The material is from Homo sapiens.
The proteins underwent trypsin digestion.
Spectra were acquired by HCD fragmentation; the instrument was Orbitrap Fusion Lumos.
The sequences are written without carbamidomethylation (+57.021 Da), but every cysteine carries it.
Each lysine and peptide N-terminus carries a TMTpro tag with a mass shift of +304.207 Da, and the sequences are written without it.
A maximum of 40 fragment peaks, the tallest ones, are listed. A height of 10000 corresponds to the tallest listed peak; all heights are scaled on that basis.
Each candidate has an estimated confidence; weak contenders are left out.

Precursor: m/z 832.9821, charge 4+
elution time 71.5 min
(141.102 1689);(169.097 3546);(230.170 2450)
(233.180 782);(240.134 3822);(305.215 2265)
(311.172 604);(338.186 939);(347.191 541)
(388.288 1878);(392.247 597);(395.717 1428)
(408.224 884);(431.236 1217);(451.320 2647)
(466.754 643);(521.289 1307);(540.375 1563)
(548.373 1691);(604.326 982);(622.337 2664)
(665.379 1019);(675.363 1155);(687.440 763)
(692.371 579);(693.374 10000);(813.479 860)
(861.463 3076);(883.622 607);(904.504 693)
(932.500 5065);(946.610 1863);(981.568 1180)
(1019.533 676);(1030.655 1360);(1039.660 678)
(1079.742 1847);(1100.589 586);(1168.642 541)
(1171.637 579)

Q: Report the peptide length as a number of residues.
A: The peptide has 21 residues.

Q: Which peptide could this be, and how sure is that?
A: SETAPAAPAAPAPAEKT(ph)PVKK (0.99)

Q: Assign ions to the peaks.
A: 451.320 y1 +K | 883.622 y2 +K | 1079.742 y4 +PV | 540.375 y4(2+) | 392.247 b1 +S | 521.289 b2 +E | 622.337 b3 +T | 693.374 b4 +A | 861.463 b6 +PA | 932.500 b7 +A | 1100.589 b9 +PA | 1171.637 b10 +A | 946.610 y9-H3PO4(2+) | 1030.655 y11-H3PO4(2+) | 604.326 b3-H2O | 675.363 b4-H2O | 665.379 a4 | 904.504 a7 | 141.102 internal AP-CO | 169.097 internal AP | 240.134 internal APA | 311.172 internal APAA | 408.224 internal PAAPA | 305.215 intact tag

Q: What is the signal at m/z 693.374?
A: m/z 693.374 is assigned as b4, that is, the first 4 residues (SETA), charge 1+.

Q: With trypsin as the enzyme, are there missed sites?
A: The count is 2, after K16 and K20.